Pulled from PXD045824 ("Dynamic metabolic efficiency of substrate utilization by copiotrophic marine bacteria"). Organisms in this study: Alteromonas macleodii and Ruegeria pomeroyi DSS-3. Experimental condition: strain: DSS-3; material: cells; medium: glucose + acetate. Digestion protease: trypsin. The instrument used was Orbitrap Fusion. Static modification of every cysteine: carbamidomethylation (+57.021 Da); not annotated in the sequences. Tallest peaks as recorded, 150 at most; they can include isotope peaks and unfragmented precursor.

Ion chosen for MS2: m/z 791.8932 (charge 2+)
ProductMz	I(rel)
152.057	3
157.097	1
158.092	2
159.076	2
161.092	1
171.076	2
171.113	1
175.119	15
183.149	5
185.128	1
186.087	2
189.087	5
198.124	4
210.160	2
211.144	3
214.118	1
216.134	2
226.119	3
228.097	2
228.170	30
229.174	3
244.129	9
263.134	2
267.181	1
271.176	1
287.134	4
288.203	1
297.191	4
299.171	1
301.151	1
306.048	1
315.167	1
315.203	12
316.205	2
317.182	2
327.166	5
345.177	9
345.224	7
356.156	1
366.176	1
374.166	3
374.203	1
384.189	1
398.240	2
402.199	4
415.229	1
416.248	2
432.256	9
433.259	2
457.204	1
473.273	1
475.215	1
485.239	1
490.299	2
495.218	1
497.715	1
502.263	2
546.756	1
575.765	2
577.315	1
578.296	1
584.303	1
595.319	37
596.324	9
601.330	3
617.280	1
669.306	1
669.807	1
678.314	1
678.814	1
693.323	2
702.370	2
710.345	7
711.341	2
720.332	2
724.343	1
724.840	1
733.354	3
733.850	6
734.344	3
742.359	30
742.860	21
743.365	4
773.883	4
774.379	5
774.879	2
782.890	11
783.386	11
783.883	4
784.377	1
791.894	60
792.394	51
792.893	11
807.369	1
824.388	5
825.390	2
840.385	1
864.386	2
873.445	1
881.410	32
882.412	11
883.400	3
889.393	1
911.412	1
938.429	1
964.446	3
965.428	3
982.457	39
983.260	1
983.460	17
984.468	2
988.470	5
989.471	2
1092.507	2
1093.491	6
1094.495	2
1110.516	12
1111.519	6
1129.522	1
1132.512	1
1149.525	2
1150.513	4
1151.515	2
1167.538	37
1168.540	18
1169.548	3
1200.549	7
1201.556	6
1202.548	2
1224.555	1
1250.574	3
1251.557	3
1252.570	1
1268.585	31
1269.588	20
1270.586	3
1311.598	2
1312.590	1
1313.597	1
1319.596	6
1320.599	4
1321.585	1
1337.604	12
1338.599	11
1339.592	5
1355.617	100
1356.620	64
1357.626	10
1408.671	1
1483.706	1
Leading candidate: VKSTGQTGNDYSGIR, probability 0.99
Elemental formula: C65H107N21O25
Theoretical neutral mass: 1581.7747 Da
Intensity explained: 88%
Bond coverage: 14 of 14
Taxon: Ruegeria pomeroyi
Residues whose order the peaks leave open: none
Ions assigned: 158.09 (y1-NH3), 159.08 (TG internal), 161.09 (ST-CO internal), 171.08 (ST-H2O internal), 171.11 (GI internal), 175.12 (y1), 186.09 (GQ internal), 189.09 (ST internal), 198.12 (KS-H2O internal), 210.16 (b2-H2O), 211.14 (b2-NH3), 216.13 (KS internal), 228.17 (b2), 229.17 (b2 isotope), 271.18 (y2-NH3), 287.13 (TGQ internal), 288.20 (y2), 297.19 (b3-H2O), 299.17 (KST-H2O internal), 315.20 (b3), 316.21 (b3 isotope), 317.18 (KST internal), 345.22 (y3), 374.17 (STGQ internal), 374.20 (KSTG internal), 398.24 (b4-H2O), 415.23 (y4-NH3), 416.25 (b4), 432.26 (y4), 433.26 (y4 isotope), 473.27 (b5), 546.76 (y10-H2O++), 575.77 (y11-NH3++), 578.30 (y5-NH3), 584.30 (b6-NH3), 595.32 (y5), 596.32 (y5 isotope), 601.33 (b6), 669.31 (y13-H2O++), 669.81 (y13-H2O++ isotope), 678.31 (y13++), 678.81 (y13++ isotope), 693.32 (y6-NH3), 710.35 (y6), 733.35 (y14-H2O++), 733.85 (y14-NH3++), 742.36 (y14++), 742.86 (y14++ isotope), 743.37 (y14++ 2nd isotope), 782.89 (parent-H2O++), 783.39 (parent-H2O++ isotope), 783.88 (parent-H2O++ 2nd isotope), 791.89 (parent++), 792.39 (parent++ isotope), 792.89 (parent++ 2nd isotope), 807.37 (y7-NH3), 824.39 (y7), 825.39 (y7 isotope), 864.39 (y8-NH3), 873.45 (b9), 881.41 (y8), 882.41 (y8 isotope), 964.45 (y9-H2O), 965.43 (y9-NH3), 982.46 (y9), 983.46 (y9 isotope), 984.47 (y9 2nd isotope), 988.47 (b10), 989.47 (b10 isotope), 1092.51 (y10-H2O), 1093.49 (y10-NH3), 1094.50 (y10-NH3 isotope), 1110.52 (y10), 1111.52 (y10 isotope), 1149.53 (y11-H2O), 1150.51 (y11-NH3), 1151.52 (y11-NH3 isotope), 1167.54 (y11), 1168.54 (y11 isotope), 1169.55 (y11 2nd isotope), 1250.57 (y12-H2O), 1251.56 (y12-NH3), 1252.57 (y12-NH3 isotope), 1268.59 (y12), 1269.59 (y12 isotope), 1270.59 (y12 2nd isotope), 1337.60 (y13-H2O), 1338.60 (y13-H2O isotope), 1339.59 (y13-H2O 2nd isotope), 1355.62 (y13), 1356.62 (y13 isotope), 1357.63 (y13 2nd isotope), 1408.67 (b14), 1483.71 (y14)